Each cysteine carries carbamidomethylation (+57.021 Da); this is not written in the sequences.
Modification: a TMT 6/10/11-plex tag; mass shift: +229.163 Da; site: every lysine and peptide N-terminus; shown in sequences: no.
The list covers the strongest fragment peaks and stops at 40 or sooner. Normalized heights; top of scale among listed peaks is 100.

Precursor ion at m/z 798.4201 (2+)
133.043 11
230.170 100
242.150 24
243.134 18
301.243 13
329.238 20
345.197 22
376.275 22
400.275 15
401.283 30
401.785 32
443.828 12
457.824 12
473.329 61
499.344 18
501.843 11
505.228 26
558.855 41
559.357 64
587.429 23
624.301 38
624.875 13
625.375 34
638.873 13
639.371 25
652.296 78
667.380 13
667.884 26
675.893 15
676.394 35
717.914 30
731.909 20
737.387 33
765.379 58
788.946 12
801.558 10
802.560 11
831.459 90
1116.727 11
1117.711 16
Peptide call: DCFIPCTPK
Chance of being right: 99%
Formula: C65[13C]8H116N14[15N]2O19S2; Mass error: +0.2 ppm; Matched intensity: 47%; Backbone bonds with an ion: 6 of 8; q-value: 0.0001; Source protein: C-1-tetrahydrofolate synthase, cytoplasmic (Mthfd1, P27653); Taxon: Rattus norvegicus; Neutral mass: 1594.826 Da; Order not fixed by the main ion series: P5-T7
Ion assignments:
133.043 imm. C(cam)
230.170 whole tag
345.197 b1
376.275 y1
473.329 y2
505.228 b2
624.301 a3
652.296 b3
737.387 a4
765.379 b4
831.459 y5

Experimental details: The sample was sourced from Rattus norvegicus. The study asks how glucose stimulation changes protein phosphorylation and kinase activity over time in insulin-secreting rat beta-cells. INS-1E cells were exposed to high glucose (16.7 mM) or kept at low glucose (2.5 mM) for 5, 30 and 60 min. Samples were TMT10plex-multiplexed, so each run holds several conditions, and both phospho-enriched and non-enriched fractions were analysed. RIPA lysis, TCEP reduction, iodoacetamide alkylation, methanol/chloroform precipitation, trypsin/LysC digestion, TMT10plex labelling and pooling, TiO2 phosphopeptide enrichment; nano RP-LC MS/MS on an LTQ Orbitrap Elite with C18 PepMap columns. Sample conditions: strain: INS-1E; material: cell lysate; medium: Krebs-Ringer bicarbonate HEPES buffer; multiplexed conditions: high glucose 16.7 mM and low glucose 2.5 mM at 5, 30 and 60 min. Proteolytic enzyme: trypsin. MS instrument: LTQ Orbitrap Elite.